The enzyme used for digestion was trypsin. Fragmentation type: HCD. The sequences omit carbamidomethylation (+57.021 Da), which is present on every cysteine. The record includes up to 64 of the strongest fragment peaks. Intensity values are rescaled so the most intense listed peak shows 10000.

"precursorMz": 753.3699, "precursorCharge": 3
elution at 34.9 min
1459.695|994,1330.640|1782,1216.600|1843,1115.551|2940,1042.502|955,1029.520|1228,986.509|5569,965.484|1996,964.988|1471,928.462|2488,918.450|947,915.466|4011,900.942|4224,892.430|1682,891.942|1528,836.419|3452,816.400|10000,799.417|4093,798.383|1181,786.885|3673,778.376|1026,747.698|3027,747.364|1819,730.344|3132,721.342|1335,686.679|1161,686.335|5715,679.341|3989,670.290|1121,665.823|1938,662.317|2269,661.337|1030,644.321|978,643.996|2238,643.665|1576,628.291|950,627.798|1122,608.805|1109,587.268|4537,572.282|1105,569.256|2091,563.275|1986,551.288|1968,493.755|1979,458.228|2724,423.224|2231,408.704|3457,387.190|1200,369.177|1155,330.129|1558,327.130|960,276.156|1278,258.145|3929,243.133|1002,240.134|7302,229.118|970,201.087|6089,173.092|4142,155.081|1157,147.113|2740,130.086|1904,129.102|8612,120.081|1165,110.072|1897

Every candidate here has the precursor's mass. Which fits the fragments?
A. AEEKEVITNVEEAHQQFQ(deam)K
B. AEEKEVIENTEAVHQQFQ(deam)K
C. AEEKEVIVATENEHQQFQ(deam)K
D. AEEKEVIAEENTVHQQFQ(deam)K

It is B, AEEKEVIENTEAVHQQFQ(deam)K. Matched b and y ions stand at 21 for A, 32 for B, 21 for C and 22 for D.

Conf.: 99%
Peak identities: 110.072 = immonium H; 120.081 = immonium F; 129.102 = y1-H2O+; 130.086 = y1-NH3+; 147.113 = y1+; 173.092 = a2+; 201.087 = b2+; 229.118 = internal-EV; 243.133 = internal-IE; 258.145 = y2-H2O+; 276.156 = y2+; 330.129 = b3+; 369.177 = internal-EEK-H2O; 387.190 = internal-EEK; 408.704 = y6++; 423.224 = y3+; 458.228 = b4+; 493.755 = y8++; 551.288 = y4+; 563.275 = b10-H2O++; 569.256 = b5-H2O+; 572.282 = b10++; 587.268 = b5+; 608.805 = y10++; 627.798 = b11-H2O++; 628.291 = b11-NH3++; 643.665 = y16+++; 643.996 = y16+++ isotope; 662.317 = y5-NH3+; 665.823 = y11++; 679.341 = y5+; 686.335 = b6+; 686.679 = y17+++; 721.342 = y12-H2O++; 730.344 = y12++; 747.364 = prec-H2O+++; 747.698 = prec-NH3+++; 778.376 = y13-NH3++; 786.885 = y13++; 799.417 = b7+; 816.400 = y6+; 836.419 = y14++; 891.942 = y15-H2O++; 892.430 = y15-NH3++; 900.942 = y15++; 915.466 = y7+; 918.450 = b16++; 928.462 = b8+; 964.988 = y16++; 965.484 = y16++ isotope; 986.509 = y8+; 1029.520 = y17++; 1042.502 = b9+; 1115.551 = y9+; 1216.600 = y10+; 1330.640 = y11+; 1459.695 = y12+